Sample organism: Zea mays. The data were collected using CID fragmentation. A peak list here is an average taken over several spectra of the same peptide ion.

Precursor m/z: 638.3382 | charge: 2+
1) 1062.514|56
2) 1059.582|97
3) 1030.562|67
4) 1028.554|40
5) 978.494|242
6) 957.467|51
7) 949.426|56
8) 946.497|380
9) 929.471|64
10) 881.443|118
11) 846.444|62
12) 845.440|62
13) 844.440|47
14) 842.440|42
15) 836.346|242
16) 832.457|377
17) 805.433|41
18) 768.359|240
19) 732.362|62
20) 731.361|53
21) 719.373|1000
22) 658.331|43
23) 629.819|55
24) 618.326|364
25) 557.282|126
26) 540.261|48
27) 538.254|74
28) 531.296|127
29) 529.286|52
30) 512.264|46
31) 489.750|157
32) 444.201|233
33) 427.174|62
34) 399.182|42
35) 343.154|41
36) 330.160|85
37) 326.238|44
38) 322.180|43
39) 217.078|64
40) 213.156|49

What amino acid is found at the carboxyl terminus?
Arginine [R].

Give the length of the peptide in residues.
11 residues in total.

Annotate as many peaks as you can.
217.078,b2+
330.160,b3+
343.154,int DLN
427.174,b4-NH3+
444.201,b4+
529.286,a5+
531.296,y4+
540.261,b5-NH3+
557.282,b5+
618.326,y5+
629.819,p-NH3++
658.331,b6+
719.373,y6+
832.457,y7+
929.471,y8-NH3+
946.497,y8+
1059.582,y9+

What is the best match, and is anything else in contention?
TDLNITSWLGR
Posterior probability: 99%
Lower-ranked matches: -

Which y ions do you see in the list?
y4, y5, y6, y7, y8 and y9.

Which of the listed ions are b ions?
b2, b3, b4, b5 and b6.

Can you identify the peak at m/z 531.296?
The ion observed at m/z 531.296 is y4+. It represents the last 4 residues (WLGR), charge 1+.

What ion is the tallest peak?
That's y6+ at m/z 719.373, in other words the last 6 residues (TSWLGR), charge 1+.